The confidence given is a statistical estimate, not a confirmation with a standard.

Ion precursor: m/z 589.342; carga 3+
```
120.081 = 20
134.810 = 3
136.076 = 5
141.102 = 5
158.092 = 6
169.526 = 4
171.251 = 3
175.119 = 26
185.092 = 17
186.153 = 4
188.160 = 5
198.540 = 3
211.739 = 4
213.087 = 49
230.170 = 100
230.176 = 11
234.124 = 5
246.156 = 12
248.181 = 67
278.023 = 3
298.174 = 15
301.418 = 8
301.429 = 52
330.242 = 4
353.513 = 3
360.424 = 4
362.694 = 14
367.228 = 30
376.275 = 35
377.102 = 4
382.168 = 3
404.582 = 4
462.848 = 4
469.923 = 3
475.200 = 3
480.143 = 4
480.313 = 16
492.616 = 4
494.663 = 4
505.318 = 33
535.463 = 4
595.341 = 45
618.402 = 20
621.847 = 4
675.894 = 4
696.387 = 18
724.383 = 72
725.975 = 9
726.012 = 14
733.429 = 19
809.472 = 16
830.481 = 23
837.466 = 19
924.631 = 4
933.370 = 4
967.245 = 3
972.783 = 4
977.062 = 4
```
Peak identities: 376.275 [y1], 505.318 [y2], 618.402 [y3], 733.429 [y4], 830.481 [y5], 367.228 [b1], 480.313 [b2], 595.341 [b3], 298.174 [b3++], 724.383 [b4], 362.694 [b4++], 837.466 [b5], 696.387 [a4], 809.472 [a5], 230.170 [cleaved tag]
Possible identities:
1. (tmt)-HIDEIVPDIEK(tmt): 99%
Bond coverage: 10 of 10
Protein: Interferon-induced very large GTPase 1 (Gvin1, Q80SU7)
Residues: 2272-2282
Species: Mus musculus

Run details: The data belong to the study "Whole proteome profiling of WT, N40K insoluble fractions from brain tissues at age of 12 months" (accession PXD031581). Sample from Mus musculus. The sample: run type: fraction series; material: hippocampus; time: 12 months of age; extract: RIPA-insoluble fraction (8 M urea, 2% SDS); tmt mix: wild type and N40K transgenic; fraction: 36. Digestion enzyme: trypsin. Instrument used: Q Exactive HF. Fragmentation used: HCD.